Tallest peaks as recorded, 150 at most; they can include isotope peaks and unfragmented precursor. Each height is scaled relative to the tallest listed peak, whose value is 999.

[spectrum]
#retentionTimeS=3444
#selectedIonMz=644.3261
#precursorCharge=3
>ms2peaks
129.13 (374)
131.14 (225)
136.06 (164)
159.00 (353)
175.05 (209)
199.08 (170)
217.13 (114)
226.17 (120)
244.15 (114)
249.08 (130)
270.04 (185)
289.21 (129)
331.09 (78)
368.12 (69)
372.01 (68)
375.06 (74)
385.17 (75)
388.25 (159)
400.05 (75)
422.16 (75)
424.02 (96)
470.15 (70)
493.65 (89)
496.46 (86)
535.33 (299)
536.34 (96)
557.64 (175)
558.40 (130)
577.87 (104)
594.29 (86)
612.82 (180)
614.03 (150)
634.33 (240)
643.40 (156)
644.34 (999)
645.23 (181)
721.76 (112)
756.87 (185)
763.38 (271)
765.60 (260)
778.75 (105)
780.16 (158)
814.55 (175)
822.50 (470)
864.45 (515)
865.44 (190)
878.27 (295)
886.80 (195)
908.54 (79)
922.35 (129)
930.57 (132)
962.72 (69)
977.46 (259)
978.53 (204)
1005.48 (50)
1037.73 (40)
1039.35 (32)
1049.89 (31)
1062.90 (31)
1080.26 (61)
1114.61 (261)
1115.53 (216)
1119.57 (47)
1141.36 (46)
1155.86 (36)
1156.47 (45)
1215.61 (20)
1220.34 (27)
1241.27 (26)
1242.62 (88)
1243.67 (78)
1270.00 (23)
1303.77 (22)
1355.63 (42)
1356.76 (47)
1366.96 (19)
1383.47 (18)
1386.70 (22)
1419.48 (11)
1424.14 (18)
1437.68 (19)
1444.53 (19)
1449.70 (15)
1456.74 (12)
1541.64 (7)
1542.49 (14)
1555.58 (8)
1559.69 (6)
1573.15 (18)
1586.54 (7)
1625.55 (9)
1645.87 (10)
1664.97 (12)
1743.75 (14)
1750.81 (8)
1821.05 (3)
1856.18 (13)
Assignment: ASENSSIQHLTEVFVNR
Match probability: 0.99
Modifications: none | Elemental formula: C82H131N25O29 | Monoisotopic mass: 1929.9545 Da | Mass error: +1.0 ppm | Intensity explained: 49% | Backbone bonds with an ion: 16 of 16 | Neutral mass: 1929.956 Da | Order not shown by the fragments: none
Fragment matches:
864.45: y7
822.50: y14++
159.00: b2
535.33: y4
763.38: y6
1114.61: y9
765.60: y13++
977.46: y8
634.33: y5
131.14: a2
1115.53: y9 13C
175.05: y1
978.53: y8 13C
886.80: y15++
865.44: y7 13C
270.04: b3-H2O
756.87: y13-NH3++ or y13-H2O++
557.64: y9++
388.25: y3
930.57: y16++
289.21: y2
721.76: y12++
536.34: y4 13C
1242.62: y10
1243.67: y10 13C
385.17: b4-NH3
1355.63: y11

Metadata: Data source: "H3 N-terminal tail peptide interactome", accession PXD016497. Organism: Xenopus laevis. Recorded for this sample: material: egg extract; extract: biotinylated H3.3 N-terminal tail peptide pull-down, streptavidin beads. Enzyme used for proteolysis: trypsin. Spectra were recorded on Orbitrap Fusion using HCD fragmentation. The fragment scans are low resolution (about ±0.5 m/z).